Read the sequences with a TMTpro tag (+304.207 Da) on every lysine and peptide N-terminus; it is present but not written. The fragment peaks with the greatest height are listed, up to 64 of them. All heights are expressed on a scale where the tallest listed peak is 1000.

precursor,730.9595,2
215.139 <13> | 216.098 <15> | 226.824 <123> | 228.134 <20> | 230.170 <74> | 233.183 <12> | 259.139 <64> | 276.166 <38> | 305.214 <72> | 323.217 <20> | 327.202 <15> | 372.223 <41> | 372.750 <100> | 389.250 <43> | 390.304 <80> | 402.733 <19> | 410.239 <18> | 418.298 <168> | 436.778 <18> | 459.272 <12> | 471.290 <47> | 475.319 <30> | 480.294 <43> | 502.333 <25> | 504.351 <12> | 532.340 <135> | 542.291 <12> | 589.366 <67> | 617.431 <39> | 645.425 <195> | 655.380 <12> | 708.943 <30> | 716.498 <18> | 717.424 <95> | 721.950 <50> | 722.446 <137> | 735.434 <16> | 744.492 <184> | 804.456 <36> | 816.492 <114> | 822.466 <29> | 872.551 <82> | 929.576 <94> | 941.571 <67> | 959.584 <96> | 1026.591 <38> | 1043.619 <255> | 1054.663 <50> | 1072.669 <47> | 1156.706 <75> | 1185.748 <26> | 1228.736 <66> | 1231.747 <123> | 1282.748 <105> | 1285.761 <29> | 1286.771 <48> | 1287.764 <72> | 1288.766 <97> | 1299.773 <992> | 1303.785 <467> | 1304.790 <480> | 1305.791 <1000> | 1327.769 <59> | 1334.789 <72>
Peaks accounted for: 276.166: y2 +TR; 389.250: y3 +I; 502.333: y4 +I; 589.366: y5 +S; 717.424: y6 +Q; 816.492: y7 +V; 929.576: y8 +L; 1043.619: y9 +N; 418.298: b1 +L; 532.340: b2 +N; 645.425: b3 +L; 744.492: b4 +V; 872.551: b5 +Q; 959.584: b6 +S; 1072.669: b7 +I; 1185.748: b8 +I; 259.139: y2-NH3; 372.223: y3-NH3; 1026.591: y9-NH3; 941.571: b6-H2O; 1054.663: b7-H2O; 390.304: a1; 504.351: a2; 617.431: a3; 716.498: a4; 721.950: p-H2O 2+; 722.446: p-NH3 2+; 327.202: int. NLV; 305.214: whole tag
Assignment: LNLVQSIITR [99%]
Modifications: only the fixed ones
Molecular formula: C59[13C]7H118N16[15N]2O18
Calculated monoisotopic mass: 1459.9047 Da
Precursor mass error: -0.2 ppm
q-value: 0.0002
Order not shown by the fragments: T9-R10

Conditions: Proteins were digested with trypsin. Tandem mass spectra were obtained on Orbitrap Fusion Lumos.